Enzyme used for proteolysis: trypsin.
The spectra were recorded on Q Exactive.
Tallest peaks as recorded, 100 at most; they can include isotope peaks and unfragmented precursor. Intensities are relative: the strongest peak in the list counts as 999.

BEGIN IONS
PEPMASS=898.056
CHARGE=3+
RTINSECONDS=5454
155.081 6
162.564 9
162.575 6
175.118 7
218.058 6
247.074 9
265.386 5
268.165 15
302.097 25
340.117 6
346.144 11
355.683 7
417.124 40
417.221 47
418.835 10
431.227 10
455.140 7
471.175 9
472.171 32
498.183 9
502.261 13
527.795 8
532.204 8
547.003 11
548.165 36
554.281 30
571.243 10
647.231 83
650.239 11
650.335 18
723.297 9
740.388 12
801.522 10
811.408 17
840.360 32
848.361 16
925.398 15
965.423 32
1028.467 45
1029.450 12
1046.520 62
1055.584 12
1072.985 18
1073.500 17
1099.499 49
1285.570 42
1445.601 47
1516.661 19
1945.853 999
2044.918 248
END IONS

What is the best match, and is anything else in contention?
DGEDMVVPGLYAC(+57.02)GEAGC(+57.02)ASVHGANR 99%

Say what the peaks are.
175.118 y1, 268.165 int PGL, 302.097 b3, 346.144 int DMV, 417.124 b4, 417.221 y4, 431.227 int PGLY, 548.165 b5, 554.281 y5, 647.231 b6, 723.297 y14++, 740.388 y7, 811.408 y8, 840.360 y16++, 925.398 y18++, 965.423 y19-NH3++, 1028.467 y10, 1072.985 y21++, 1099.499 y11, 1285.570 y13, 1445.601 y14, 1516.661 y15

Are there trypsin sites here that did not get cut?
Count: 0.